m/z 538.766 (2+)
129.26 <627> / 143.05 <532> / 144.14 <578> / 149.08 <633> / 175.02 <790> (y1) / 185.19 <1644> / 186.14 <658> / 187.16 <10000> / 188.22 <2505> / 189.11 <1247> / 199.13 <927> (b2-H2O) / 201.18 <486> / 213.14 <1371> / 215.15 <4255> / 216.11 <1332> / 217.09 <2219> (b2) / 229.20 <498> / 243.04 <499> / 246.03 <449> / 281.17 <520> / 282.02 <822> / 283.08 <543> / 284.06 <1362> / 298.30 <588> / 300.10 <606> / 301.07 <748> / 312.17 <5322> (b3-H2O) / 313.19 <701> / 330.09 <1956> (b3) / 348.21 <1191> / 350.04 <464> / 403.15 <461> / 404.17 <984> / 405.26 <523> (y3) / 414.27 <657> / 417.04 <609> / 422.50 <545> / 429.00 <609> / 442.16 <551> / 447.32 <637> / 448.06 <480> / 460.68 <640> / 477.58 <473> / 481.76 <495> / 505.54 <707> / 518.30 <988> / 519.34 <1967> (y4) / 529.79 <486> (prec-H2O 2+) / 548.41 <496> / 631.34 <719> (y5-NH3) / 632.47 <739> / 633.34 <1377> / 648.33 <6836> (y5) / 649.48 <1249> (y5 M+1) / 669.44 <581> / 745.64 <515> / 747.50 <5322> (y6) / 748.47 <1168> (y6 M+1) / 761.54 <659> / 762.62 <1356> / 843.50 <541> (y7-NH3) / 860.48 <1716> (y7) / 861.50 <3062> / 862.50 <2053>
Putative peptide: DTLVENTER (0.99)
Modified residues: none | Bond coverage: 6 of 8 | Precursor neutral mass: 1075.517 Da | Order not fixed by the main ion series: D1-T2, T7-E8

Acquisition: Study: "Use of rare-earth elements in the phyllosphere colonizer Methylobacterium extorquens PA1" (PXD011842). The sample comes from Methylorubrum extorquens PA1. Conditions of this sample: strain: PA1; material: bacterial cells. Digestion protease: trypsin. Acquired on Orbitrap Fusion with HCD. Fragment masses are of low resolution, good to about 0.5 m/z.